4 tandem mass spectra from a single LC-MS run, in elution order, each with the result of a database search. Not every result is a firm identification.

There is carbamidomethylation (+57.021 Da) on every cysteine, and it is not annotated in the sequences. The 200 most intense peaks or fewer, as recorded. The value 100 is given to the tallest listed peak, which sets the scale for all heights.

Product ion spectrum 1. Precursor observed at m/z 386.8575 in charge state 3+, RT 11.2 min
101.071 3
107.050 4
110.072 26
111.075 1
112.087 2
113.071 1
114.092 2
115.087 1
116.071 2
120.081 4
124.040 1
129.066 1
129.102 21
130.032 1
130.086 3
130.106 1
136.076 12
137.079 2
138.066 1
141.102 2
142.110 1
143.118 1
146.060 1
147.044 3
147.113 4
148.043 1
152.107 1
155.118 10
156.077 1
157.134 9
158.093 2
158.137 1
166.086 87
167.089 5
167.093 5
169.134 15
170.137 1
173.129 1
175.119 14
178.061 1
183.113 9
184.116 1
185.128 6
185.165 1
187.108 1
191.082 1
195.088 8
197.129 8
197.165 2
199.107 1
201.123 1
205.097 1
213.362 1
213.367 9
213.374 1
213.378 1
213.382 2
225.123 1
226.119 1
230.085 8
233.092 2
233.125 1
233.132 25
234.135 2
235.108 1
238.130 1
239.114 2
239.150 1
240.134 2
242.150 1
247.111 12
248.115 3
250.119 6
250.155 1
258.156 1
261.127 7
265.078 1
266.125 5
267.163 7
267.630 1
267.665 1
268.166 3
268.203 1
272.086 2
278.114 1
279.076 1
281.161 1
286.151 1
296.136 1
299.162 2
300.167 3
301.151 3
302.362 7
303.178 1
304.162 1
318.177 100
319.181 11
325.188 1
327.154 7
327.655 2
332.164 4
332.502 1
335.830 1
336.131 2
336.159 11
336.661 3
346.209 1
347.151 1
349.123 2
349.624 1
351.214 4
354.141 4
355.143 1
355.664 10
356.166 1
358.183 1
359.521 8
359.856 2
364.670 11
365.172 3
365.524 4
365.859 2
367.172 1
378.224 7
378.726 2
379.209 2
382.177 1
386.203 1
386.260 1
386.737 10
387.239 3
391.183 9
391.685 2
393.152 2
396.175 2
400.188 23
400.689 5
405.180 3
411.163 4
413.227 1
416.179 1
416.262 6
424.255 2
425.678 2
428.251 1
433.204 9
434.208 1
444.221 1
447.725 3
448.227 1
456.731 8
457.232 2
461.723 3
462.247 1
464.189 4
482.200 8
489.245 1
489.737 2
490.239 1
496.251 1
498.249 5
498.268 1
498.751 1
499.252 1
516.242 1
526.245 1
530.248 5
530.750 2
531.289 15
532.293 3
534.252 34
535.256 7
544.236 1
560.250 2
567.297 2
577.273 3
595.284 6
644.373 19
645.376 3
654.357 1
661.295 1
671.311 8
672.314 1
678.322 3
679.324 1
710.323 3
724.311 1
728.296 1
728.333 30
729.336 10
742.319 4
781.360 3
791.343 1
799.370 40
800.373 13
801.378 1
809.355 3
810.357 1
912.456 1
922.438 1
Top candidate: VM[+15.9949]IAGHTDE[+14.0157]R
Match confidence: fairly high
Other contenders: none found
Modifications: oxidation on M2 and methylation on E9
Calculated mass: 1157.5499 Da
Precursor error: +0.7 ppm
Backbone bonds with an ion: 9 of 9
Species: Legionella pneumophila
Peak annotations:
101.07	internal-AG-CO
110.07	H immonium
111.08	H immonium isotope
112.09	R-NH3 immonium
129.07	internal-AG
157.13	internal-IA-CO
158.09	y1-NH3
158.14	internal-IA-CO isotope
167.09	internal-GH-CO
175.12	y1
183.11	b2-CH4SO
184.12	b2-CH4SO isotope
185.13	internal-IA
195.09	internal-GH
233.13	internal-M[+15.9949]I-CO
234.14	internal-M[+15.9949]I-CO isotope
239.11	internal-HT
242.15	internal-IAG
247.11	b2
248.12	b2 isotope
261.13	internal-M[+15.9949]I
266.13	internal-AGH
267.63	y4++
296.14	internal-GHT
300.17	y2-H2O
301.15	y2-NH3
318.18	y2
319.18	y2 isotope
327.15	y5-H2O++
327.66	y5-H2O++ isotope
332.16	internal-M[+15.9949]IA
336.13	internal-HTD-H2O
336.16	y5++
336.66	y5++ isotope
354.14	internal-HTD
355.14	internal-HTD isotope
355.66	y6-H2O++
356.17	y6-H2O++ isotope
364.67	y6++
365.17	y6++ isotope
365.52	precursor-CH4SO+++
365.86	precursor-CH4SO+++ isotope
367.17	internal-AGHT
379.21	internal-IAGH
391.18	y7-H2O++
391.69	y7-H2O++ isotope
400.19	y7++
400.69	y7++ isotope
411.16	internal-GHTD
416.18	y3-NH3
424.26	b5-CH4SO
433.20	y3
434.21	y3 isotope
447.73	y8-H2O++
448.23	y8-H2O++ isotope
456.73	y8++
457.23	y8++ isotope
498.25	y9-CH4SO++
498.75	y9-CH4SO++ isotope
499.25	y9-CH4SO++ 2nd isotope
516.24	y4-H2O
530.25	y9++
530.75	y9++ isotope
534.25	y4
535.26	y4 isotope
671.31	y5
672.31	y5 isotope
710.32	y6-H2O
728.33	y6
729.34	y6 isotope
781.36	y7-H2O
799.37	y7
800.37	y7 isotope
801.38	y7 2nd isotope
912.46	y8

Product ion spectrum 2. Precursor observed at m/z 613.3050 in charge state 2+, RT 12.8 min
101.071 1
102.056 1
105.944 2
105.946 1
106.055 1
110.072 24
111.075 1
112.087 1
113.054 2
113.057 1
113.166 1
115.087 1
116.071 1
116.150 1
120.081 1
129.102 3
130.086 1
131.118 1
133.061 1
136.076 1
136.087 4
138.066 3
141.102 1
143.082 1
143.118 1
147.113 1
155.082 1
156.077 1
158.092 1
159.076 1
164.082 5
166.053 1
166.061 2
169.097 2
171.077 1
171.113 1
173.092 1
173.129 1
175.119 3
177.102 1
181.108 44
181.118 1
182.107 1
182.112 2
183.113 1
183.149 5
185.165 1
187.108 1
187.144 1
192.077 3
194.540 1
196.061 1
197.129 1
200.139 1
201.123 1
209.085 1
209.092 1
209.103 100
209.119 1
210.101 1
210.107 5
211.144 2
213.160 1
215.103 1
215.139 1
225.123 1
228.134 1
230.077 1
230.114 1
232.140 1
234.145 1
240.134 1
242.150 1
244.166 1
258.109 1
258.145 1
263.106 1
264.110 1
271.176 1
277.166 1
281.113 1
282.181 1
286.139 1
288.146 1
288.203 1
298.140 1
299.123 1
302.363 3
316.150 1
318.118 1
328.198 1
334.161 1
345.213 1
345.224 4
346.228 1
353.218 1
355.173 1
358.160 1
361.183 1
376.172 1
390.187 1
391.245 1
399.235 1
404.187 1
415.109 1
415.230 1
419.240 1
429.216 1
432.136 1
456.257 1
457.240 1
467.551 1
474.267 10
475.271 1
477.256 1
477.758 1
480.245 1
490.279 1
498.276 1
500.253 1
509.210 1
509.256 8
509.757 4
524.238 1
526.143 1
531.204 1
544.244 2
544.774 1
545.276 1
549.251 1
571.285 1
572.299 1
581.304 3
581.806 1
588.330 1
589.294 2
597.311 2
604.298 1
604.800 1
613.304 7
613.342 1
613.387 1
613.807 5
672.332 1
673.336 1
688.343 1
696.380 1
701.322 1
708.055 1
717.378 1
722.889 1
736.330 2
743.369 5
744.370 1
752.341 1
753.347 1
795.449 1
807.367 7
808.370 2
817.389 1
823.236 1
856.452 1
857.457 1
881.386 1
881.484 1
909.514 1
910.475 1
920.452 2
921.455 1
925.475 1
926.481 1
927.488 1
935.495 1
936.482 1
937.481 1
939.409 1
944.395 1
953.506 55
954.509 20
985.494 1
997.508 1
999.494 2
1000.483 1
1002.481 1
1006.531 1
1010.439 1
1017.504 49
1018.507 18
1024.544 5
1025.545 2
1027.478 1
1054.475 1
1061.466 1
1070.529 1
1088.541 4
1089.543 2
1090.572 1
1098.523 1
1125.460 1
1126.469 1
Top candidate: HAPIAM[+15.9949]DEGLR
Match confidence: high
Other contenders: none found
Modifications: oxidation on M6
Calculated mass: 1224.5921 Da
Precursor error: +2.7 ppm
Backbone bonds with an ion: 10 of 10
Species: Legionella pneumophila
Peak annotations:
102.06	E immonium
110.07	H immonium
111.08	H immonium isotope
112.09	R-NH3 immonium
141.10	internal-AP-CO
143.12	internal-GL-CO
158.09	y1-NH3
169.10	internal-AP
171.11	internal-GL
175.12	y1
181.11	a2
182.11	a2 isotope
183.11	a2 2nd isotope
183.15	internal-PI-CO
209.10	b2
210.11	b2 isotope
211.14	internal-PI
271.18	y2-NH3
282.18	internal-API
288.15	b3-H2O
288.20	y2
328.20	y3-NH3
345.22	y3
346.23	y3 isotope
353.22	internal-APIA
391.25	a4
404.19	y7++
419.24	b4
429.22	internal-PIAM[+15.9949]
456.26	y4-H2O
457.24	y4-NH3
474.27	y4
475.27	y4 isotope
477.26	y9-CH4SO++
477.76	y9-CH4SO++ isotope
490.28	b5
500.25	y9-H2O++
509.26	y9++
509.76	y9++ isotope
544.24	internal-PIAM[+15.9949]D
544.77	y10++
545.28	y10++ isotope
571.29	y5-H2O
581.30	precursor-CH4SO++
581.81	precursor-CH4SO++ isotope
589.29	y5
604.30	precursor-H2O++
604.80	precursor-H2O++ isotope
613.30	precursor++
613.81	precursor++ isotope
672.33	y6-CH4SO
673.34	y6-CH4SO isotope
688.34	b7-CH4SO
736.33	y6
743.37	y7-CH4SO
744.37	y7-CH4SO isotope
752.34	b7
753.35	b7 isotope
807.37	y7
808.37	y7 isotope
817.39	b8-CH4SO
856.45	y8-CH4SO
857.46	y8-CH4SO isotope
881.39	b8
920.45	y8
921.46	y8 isotope
953.51	y9-CH4SO
954.51	y9-CH4SO isotope
999.49	y9-H2O
1000.48	y9-NH3
1017.50	y9
1018.51	y9 isotope
1024.54	y10-CH4SO
1025.55	y10-CH4SO isotope
1070.53	y10-H2O
1088.54	y10
1089.54	y10 isotope

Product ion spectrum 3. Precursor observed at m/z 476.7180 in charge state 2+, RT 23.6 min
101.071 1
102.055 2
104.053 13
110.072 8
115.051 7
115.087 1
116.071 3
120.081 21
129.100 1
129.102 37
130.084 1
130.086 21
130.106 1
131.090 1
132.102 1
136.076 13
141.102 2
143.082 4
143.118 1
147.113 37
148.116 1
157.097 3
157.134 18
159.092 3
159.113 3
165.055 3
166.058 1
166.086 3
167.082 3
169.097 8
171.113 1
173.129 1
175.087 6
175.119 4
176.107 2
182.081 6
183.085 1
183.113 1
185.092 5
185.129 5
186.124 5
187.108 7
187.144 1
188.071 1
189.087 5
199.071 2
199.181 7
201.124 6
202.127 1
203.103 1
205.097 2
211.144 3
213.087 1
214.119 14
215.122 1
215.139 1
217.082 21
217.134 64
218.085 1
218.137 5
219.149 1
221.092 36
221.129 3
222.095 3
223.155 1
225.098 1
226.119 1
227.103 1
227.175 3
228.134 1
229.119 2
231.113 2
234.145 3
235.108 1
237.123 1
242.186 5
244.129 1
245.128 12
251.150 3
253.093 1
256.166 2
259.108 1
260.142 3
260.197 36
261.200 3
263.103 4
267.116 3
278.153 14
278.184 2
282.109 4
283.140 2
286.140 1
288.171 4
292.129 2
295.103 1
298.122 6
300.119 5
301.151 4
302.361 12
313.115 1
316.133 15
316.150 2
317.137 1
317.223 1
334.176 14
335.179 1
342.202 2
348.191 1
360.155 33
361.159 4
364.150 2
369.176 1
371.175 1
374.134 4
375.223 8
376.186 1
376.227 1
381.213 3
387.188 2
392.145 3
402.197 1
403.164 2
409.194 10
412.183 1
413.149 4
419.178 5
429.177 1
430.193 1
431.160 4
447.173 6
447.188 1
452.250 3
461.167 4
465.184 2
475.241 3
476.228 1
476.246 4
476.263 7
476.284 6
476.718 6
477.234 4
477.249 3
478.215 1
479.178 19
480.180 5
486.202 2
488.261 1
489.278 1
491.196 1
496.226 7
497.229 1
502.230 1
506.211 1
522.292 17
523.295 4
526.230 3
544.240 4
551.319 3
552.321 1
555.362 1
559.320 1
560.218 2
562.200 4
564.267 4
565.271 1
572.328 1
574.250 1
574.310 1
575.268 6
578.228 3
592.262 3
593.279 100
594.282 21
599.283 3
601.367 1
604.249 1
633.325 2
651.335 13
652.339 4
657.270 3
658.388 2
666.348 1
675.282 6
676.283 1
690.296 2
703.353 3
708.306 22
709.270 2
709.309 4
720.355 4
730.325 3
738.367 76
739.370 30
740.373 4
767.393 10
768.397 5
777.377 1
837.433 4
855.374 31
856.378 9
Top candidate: PFDPSMMK
Match confidence: high
Other contenders: none found
Modifications: none
Calculated mass: 951.4194 Da
Precursor error: +2.1 ppm
Backbone bonds with an ion: 7 of 7
Peak annotations:
104.05	M immonium
120.08	F immonium
129.10	y1-H2O
130.09	y1-NH3
130.11	y1-H2O isotope
131.09	y1-NH3 isotope
147.11	y1
148.12	y1 isotope
157.10	internal-PS-CO
167.08	internal-PS-H2O
185.09	internal-PS
213.09	internal-DP
217.13	a2
218.14	a2 isotope
235.11	internal-FD-CO
245.13	b2
260.14	y2-H2O
263.10	internal-FD
278.15	y2
282.11	internal-DPS-H2O
298.12	internal-PSM-H2O
300.12	internal-DPS
316.13	internal-PSM
317.14	internal-PSM isotope
360.16	b3
361.16	b3 isotope
409.19	y3
431.16	internal-DPSM
447.17	internal-PSMM
447.19	internal-FDPS
476.72	precursor++
478.22	y4-H2O
496.23	y4
497.23	y4 isotope
526.23	b5-H2O
544.24	b5
575.27	y5-H2O
593.28	y5
594.28	y5 isotope
657.27	b6-H2O
675.28	b6
676.28	b6 isotope
690.30	y6-H2O
708.31	y6
709.31	y6 isotope
855.37	y7
856.38	y7 isotope

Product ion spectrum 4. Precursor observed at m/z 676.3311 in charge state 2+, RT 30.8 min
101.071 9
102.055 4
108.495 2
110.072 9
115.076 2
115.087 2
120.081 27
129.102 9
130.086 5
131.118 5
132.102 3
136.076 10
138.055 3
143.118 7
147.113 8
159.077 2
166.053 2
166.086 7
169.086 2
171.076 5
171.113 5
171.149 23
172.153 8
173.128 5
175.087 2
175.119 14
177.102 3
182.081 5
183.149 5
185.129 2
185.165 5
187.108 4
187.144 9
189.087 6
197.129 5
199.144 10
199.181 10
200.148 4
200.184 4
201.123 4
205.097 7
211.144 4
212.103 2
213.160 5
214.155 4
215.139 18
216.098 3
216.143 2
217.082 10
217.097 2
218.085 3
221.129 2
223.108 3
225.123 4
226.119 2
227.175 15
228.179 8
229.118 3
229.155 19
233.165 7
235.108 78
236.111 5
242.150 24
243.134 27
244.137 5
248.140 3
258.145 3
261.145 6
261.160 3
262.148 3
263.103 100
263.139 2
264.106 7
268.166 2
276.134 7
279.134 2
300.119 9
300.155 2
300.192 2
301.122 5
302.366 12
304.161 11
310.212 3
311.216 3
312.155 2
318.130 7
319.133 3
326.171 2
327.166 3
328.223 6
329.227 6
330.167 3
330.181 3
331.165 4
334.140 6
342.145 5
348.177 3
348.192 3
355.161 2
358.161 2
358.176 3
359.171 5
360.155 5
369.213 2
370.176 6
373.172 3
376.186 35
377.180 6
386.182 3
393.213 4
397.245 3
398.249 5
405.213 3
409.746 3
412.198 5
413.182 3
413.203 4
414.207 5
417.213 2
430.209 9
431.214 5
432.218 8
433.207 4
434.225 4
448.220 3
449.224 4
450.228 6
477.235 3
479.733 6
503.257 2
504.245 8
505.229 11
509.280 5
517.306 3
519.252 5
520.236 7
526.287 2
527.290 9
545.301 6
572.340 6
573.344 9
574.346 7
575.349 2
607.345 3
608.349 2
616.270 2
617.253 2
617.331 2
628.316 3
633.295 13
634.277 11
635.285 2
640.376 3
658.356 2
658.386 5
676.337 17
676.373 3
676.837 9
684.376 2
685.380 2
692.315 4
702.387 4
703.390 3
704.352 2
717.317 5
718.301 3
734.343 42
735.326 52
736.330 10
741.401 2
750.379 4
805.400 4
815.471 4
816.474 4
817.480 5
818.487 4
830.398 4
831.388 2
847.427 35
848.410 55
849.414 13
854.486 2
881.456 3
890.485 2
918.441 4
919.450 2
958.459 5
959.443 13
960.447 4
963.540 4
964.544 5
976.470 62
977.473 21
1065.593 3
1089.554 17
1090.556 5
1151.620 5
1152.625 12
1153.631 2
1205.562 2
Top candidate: DFLQ[+0.9840]ITNSQER
Match confidence: low
Other contenders: DFLQITN[+0.9840]SQER (very low); DFLQITNSQ[+0.9840]ER (very low)
Positional isomers that this scan does not fully resolve.
Peak annotations for the leading candidate:
101.07	Q immonium
102.06	E immonium
120.08	F immonium
175.12	y1
187.14	internal-IT-CO
197.13	internal-IT-H2O
215.14	internal-IT
216.10	internal-TN
216.14	internal-IT isotope
233.17	internal-FL-CO
235.11	a2
236.11	a2 isotope
243.13	internal-LQ[+0.9840]
244.14	internal-LQ[+0.9840] isotope
261.16	internal-FL
263.10	b2
264.11	b2 isotope
304.16	y2
348.19	a3
358.18	b3-H2O
376.19	b3
414.21	y3-H2O
432.22	y3
477.24	a4
479.73	y8-H2O++
505.23	b4
519.25	y4
616.27	y5-NH3
633.30	y5
717.32	y6-NH3
734.34	y6
830.40	y7-NH3
847.43	y7
958.46	y8-H2O
959.44	y8-NH3
960.45	y8-NH3 isotope
976.47	y8
977.47	y8 isotope
1089.55	y9
1090.56	y9 isotope

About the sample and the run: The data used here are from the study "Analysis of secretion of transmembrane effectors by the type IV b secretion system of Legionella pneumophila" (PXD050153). Source species: Legionella pneumophila. The study asks how transmembrane-domain effectors of Legionella pneumophila are secreted by the type IVb (Dot/Icm) secretion system. Bacterial crude membranes were separated on a sucrose density gradient into 12 fractions, and fractions were analysed by in-gel digestion and LC-MS/MS to profile effector localisation. Some inner membrane samples were urea-extracted before analysis. The protein sample was treated with trypsin for digestion. Note that the data were acquired on Q Exactive with HCD fragmentation.